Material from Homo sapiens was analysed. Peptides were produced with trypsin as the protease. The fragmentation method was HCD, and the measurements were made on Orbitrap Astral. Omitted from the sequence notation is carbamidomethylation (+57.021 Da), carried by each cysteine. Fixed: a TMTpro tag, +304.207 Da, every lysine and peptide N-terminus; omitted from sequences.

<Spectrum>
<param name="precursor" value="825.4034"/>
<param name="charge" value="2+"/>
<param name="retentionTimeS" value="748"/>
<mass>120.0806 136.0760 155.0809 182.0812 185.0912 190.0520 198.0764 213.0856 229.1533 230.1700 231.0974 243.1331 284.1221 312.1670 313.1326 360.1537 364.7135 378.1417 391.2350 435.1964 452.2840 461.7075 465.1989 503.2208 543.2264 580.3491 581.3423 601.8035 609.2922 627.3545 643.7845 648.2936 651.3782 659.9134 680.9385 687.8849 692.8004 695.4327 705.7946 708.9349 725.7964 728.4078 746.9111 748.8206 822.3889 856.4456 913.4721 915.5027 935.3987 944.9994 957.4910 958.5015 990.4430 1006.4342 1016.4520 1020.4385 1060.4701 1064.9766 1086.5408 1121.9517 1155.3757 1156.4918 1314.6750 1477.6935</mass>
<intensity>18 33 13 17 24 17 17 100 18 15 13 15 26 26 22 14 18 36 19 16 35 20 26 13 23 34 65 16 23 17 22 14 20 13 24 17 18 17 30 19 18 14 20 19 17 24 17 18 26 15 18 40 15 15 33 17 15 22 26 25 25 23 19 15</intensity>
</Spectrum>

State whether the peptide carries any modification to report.
Nope.

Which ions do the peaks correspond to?
182.0812: y1
465.1989: y4
452.2840: b1
580.3491: b2
856.4456: b4
957.4910: b5
1086.5408: b6
120.0806: immonium F
136.0760: immonium Y

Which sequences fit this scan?
FQFETEVPDAY - almost certain, 99%

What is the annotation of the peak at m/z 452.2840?
m/z 452.2840 = b1; the first residue (F), charge 1+.